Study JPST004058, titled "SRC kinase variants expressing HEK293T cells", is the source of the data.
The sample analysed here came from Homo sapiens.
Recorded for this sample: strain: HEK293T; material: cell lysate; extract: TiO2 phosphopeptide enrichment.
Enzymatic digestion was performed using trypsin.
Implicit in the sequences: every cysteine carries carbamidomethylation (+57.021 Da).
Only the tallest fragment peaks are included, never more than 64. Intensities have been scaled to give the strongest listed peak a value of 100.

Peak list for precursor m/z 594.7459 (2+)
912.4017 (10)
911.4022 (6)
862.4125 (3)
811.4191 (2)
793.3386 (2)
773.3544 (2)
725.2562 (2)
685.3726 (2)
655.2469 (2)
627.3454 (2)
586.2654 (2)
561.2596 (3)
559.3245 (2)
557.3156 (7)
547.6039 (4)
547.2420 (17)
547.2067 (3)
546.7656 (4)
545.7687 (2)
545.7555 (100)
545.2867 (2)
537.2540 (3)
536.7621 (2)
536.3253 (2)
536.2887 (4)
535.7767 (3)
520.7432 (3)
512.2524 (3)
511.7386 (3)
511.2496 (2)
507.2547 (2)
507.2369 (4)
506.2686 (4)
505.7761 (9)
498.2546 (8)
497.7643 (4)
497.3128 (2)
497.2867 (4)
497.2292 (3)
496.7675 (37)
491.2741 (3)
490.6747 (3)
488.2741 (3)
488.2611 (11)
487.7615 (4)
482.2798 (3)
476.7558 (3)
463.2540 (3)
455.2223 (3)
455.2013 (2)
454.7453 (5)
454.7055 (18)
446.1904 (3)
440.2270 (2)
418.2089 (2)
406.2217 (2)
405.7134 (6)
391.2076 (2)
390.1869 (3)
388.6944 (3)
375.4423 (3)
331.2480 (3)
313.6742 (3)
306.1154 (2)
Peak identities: 557.3156 is y4, 454.7055 is y7 2+ +PSS(ph), 511.2496 is y8 2+ +L, 313.6742 is y5-H3PO4 2+, 793.3386 is y6-H2O, 405.7134 is y7-H3PO4 2+, 446.1904 is y7-NH3 2+, 545.7555 is precursor-H3PO4 2+
Call: S(ph)LPSS(ph)PERR
Probability: 0.90
Alternative assignments: S(ph)LPS(ph)SPERR (confidence 0.05)
The fragments leave the site open.
Modifications: phosphorylation on S1 and phosphorylation on S5 | Calculated mass: 1187.4737 Da | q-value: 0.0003 | Protein match: Protein phosphatase 1 regulatory subunit 3D (PPP1R3D, O95685) | Protein positions: 74-82 | Taxon: Homo sapiens | Neutral mass: 1187.477 Da